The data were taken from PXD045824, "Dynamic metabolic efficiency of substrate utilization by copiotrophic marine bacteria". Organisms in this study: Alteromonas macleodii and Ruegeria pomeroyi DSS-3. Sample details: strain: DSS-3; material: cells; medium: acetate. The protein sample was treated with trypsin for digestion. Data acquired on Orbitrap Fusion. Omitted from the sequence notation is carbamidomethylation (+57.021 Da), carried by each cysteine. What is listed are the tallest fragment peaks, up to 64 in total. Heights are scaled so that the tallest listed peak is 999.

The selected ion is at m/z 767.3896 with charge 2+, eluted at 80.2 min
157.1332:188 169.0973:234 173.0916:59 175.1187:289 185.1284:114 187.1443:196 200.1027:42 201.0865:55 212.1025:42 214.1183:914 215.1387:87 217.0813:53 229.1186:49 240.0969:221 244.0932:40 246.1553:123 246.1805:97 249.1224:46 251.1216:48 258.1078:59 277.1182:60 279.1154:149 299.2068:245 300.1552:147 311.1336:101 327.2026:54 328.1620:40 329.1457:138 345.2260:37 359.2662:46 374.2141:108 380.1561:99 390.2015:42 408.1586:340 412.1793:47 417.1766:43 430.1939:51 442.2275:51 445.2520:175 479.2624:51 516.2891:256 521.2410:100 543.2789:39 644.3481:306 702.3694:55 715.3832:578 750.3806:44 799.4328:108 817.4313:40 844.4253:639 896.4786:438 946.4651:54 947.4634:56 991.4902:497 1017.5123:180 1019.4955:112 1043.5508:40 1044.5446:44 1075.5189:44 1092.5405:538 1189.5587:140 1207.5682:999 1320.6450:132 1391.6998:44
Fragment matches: y1 +R (175.1187), y2 +A (246.1553), y3 +Q (374.2141), y4 +A (445.2520), y5 +A (516.2891), y6 +Q (644.3481), y7 +A (715.3832), y8 +E (844.4253), y9 +F (991.4902), y10 +T (1092.5405), y11 +D (1207.5682), y12 +I (1320.6450), y13 +A (1391.6998), b3 +AAA (214.1183), b4 +I (327.2026), b5 +D (442.2275), b6 +T (543.2789), y10-NH3 (1075.5189), y11-H2O (1189.5587), a4 (299.2068), internal-AI-CO (157.1332), internal-EA-CO (173.0916), internal-AI (185.1284), internal-AQ (200.1027), internal-EA (201.0865), internal-DT (217.0813), internal-ID (229.1186), internal-TF (249.1224), internal-FE (277.1182), internal-AID (300.1552), internal-EAQ-H2O (311.1336), internal-EAQ (329.1457)
Sequence: AAAIDTFEAQAAQAR, 99%
Mass error: +4.1 ppm
Intensity explained: 69%
Bond coverage: 13 of 14
Species: Ruegeria pomeroyi
Neutral mass: 1532.765 Da